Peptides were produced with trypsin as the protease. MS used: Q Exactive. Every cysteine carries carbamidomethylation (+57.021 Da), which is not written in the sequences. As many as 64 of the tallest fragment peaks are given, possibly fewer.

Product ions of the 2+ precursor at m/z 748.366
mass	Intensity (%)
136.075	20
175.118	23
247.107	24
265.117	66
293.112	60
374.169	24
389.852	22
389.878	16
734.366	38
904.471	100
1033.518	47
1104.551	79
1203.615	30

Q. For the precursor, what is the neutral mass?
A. 1494.717 Da [(m/z − 1.00728) × 2].

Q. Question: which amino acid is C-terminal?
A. R = arginine.

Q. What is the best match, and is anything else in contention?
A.
  EYVAEGLTESIQ[Deamidated]R | 90%

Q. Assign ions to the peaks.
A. 904.47 y8 | 1104.55 y10 | 265.12 a2 | 293.11 b2 | 1033.52 y9 | 734.37 y6 | 1203.62 y11 | 374.17 b3-H2O | 175.12 y1 | 136.08 imm(Y)